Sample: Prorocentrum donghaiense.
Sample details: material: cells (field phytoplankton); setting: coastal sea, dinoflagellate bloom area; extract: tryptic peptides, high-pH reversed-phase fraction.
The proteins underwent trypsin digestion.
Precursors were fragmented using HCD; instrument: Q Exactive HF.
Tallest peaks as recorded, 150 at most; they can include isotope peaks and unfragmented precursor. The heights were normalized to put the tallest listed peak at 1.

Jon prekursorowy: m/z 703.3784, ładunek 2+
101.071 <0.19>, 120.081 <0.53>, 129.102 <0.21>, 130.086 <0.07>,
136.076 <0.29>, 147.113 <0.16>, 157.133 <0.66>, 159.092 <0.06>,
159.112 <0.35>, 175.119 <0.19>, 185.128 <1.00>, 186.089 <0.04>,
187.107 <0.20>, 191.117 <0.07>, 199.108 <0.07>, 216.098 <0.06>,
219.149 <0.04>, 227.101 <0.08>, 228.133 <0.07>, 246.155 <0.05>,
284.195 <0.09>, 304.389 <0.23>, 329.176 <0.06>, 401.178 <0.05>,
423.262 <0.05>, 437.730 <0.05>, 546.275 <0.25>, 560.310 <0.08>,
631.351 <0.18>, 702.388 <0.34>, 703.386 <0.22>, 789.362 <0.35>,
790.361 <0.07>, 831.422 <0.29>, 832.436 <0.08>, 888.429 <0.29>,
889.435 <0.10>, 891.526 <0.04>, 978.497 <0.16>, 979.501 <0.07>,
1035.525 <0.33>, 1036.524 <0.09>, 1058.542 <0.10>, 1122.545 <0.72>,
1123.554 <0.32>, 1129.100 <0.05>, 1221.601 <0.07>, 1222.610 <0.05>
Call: ALVSGFEAANSLAR (high)
Elemental formula: C61H100N18O20; Calculated mass: 1404.7361 Da; Precursor error: +4.3 ppm; Bonds covered: 9 of 13; Neutral mass: 1404.742 Da; Order not fixed by the main ion series: A1-L2, E7-A8, N10-L12
Peak assignments:
185.128 b2
1122.545 y11
157.133 a2
120.081 imm(F)
159.112 int VS-28
1035.525 y10
1123.554 y11 M+1
831.422 y8
187.107 int VS
175.119 y1
631.351 y6
978.497 y9
1036.524 y10 M+1
284.195 b3
560.310 y5
1221.601 y12
979.501 y9 M+1
1222.610 y12 M+1
246.155 y2